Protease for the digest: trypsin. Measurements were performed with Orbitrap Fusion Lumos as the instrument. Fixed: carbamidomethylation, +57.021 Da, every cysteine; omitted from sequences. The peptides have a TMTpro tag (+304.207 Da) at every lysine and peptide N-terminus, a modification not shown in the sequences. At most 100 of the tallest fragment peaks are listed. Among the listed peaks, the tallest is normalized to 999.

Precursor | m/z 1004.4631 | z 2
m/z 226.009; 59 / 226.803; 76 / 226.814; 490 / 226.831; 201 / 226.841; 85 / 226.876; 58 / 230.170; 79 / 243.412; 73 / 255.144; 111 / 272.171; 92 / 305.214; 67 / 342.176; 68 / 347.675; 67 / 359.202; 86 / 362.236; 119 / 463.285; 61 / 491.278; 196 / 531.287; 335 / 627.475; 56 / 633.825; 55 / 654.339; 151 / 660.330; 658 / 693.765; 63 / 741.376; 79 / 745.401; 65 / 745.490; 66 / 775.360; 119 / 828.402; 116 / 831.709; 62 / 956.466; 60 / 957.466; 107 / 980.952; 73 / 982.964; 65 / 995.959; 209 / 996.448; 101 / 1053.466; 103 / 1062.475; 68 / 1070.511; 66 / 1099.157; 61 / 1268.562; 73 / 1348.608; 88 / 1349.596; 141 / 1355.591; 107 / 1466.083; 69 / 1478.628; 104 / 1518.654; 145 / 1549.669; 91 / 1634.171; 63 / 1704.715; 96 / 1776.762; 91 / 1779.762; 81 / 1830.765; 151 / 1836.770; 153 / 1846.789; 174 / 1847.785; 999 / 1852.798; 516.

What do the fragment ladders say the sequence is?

The precursor ion (m/z 1004.4631, charge 2+) has a neutral mass of 2006.912 Da.

Reading the y ions from the C-terminus, with water plus a proton (19.018) as the start:
y2 272.171: +253.153 = a mass that would fit P + R
y3 359.202: +87.031 = S
y5 531.287: +172.085 = a mass that would fit A + T
y6 660.330: +129.043 = E
y7 775.360: +115.030 = D
Interval from the last y ion to the full peptide (MH+): 1232.56 = an unassigned stretch

b series, read from the N-terminus, beginning at a proton (1.007):
b1 362.236: +361.229 = G with the terminal +304.21
b2 491.278: +129.042 = E
b3 654.339: +163.061 = Y
b4 741.376: +87.037 = S
b5 828.402: +87.026 = S
b6 956.466: +128.064 = Q
b7 1070.511: +114.045 = N
b9 1348.608: +278.097 = a mass that would fit D + Y, or F + M

Between the cleavages of b 1070.511 and y 775.360, by the precursor mass: 163.06 = Y

Sequence with mass gaps: GEYSSQNYDE{172.085}S{253.153}.

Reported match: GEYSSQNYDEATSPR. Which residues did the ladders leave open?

172.085 Da is AT, whose residues add up to 172.085.
253.153 Da is PR, whose residues add up to 253.154.
Peptide mass: 2006.914 Da (calculated).

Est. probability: 99%
Fragment matches:
m/z 255.144: y2-NH3
m/z 272.171: y2
m/z 305.214: tag ion
m/z 342.176: y3-NH3
m/z 359.202: y3
m/z 362.236: b1
m/z 463.285: a2
m/z 491.278: b2
m/z 531.287: y5
m/z 654.339: b3
m/z 660.330: y6
m/z 741.376: b4
m/z 775.360: y7
m/z 828.402: b5
m/z 956.466: b6
m/z 995.959: precursor-NH3++
m/z 1053.466: b7-NH3
m/z 1070.511: b7
m/z 1348.608: b9